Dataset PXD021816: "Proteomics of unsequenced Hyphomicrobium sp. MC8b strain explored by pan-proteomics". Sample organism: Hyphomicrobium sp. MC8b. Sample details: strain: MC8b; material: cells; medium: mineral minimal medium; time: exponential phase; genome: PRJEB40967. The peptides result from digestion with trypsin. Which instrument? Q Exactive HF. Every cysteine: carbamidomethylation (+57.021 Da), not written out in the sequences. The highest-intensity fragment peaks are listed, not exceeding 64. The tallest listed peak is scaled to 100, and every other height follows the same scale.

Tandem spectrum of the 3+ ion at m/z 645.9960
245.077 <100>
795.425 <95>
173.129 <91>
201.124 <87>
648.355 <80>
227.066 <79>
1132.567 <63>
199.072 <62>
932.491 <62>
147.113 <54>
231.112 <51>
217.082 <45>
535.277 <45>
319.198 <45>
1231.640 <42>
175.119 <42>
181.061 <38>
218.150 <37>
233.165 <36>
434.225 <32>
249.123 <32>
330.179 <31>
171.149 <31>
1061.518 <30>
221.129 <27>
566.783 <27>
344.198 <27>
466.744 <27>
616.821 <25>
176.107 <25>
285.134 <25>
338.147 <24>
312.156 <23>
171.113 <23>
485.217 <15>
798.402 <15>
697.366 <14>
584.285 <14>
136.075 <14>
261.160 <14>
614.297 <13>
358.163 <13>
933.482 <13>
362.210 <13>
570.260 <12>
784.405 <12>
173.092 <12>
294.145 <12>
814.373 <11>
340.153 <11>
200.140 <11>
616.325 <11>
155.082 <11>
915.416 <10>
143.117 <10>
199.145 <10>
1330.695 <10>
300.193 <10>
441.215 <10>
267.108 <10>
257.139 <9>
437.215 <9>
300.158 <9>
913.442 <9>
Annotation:
147.113: y1
218.150: y2
319.198: y3
434.225: y4
535.277: y5
648.355: y6
795.425: y7
932.491: y8
466.744: y8^2
1061.518: y9
1132.567: y10
566.783: y10^2
1231.640: y11
616.325: y11^2
1330.695: y12
245.077: b2
358.163: b3
200.140: y2-H2O
201.124: y2-NH3
227.066: b2-H2O
340.153: b3-H2O
217.082: a2
143.117: VA-CO internal
155.082: TA-H2O internal
171.113: VA internal
171.149: VV-CO internal
173.092: TA internal
199.145: VV internal
221.129: FT-CO internal
231.112: FT-H2O internal
233.165: LF-CO internal
249.123: FT internal
257.139: HF-CO internal
261.160: LF internal
267.108: EH internal
285.134: HF internal
300.158: VAE internal
300.193: TVV internal
338.147: AEH internal
344.198: LFT-H2O internal
362.210: LFT internal
437.215: VAEH internal
485.217: AEHF internal
Proposed peptide: EDLFTVVAEHFITDTAK (0.50) / EDLFTVVAEHFLTDTAK (0.50)
The sequence fits with Ile and with Leu.
Neutral mass: 1934.966 Da